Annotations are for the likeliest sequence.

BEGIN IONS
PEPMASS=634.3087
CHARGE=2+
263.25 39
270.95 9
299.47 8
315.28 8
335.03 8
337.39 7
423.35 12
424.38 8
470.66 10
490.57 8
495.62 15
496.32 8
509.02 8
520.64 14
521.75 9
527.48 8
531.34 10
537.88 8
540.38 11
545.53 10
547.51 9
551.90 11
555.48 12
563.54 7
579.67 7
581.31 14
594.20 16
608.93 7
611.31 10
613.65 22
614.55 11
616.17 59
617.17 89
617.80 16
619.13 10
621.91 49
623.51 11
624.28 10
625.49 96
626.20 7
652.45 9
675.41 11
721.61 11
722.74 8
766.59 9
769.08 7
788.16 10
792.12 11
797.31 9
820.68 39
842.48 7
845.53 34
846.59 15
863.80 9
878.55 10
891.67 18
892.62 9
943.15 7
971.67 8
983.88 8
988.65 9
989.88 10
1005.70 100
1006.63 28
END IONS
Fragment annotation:
263.25	y2 +PF
547.51	y5 +VAN
845.53	y8 +PSN
423.35	b3 +QFF
520.64	b4 +P
721.61	b6 +SN
820.68	b7 +V
891.67	b8 +A
1005.70	b9 +N
988.65	b9-NH3
625.49	prec-H2O 2+
846.59	y8 13C
892.62	b8 13C
1006.63	b9 13C
Candidates, best first:
#1 QFFPSNVANPF, probability 90%
PTMs: none
Molecular formula: C61H82N14O16
Theoretical neutral mass: 1266.6033 Da
Explained intensity: 40%
Bond coverage: 6 of 10
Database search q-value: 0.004
Protein match: Glycoside hydrolase family 19 catalytic domain-containing protein (SELMODRAFT_426710, D8SX89)
Organism: Selaginella moellendorffii
Observed mass: 1266.603 Da
Peptide ends: one end was not made by the enzyme
Order taken from the database: Q1-F3, S5-N6, P10-F11

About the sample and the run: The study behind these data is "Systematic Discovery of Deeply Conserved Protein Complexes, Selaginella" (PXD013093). The sample was prepared from Selaginella moellendorffii. The sample: run type: fraction series; material: green tissue; extract: native protein extract, size exclusion chromatography; fraction: SEC fraction 33. For digestion, trypsin was used. Instrument | Orbitrap Fusion Lumos. Fragment masses are of low resolution, good to about 0.5 m/z.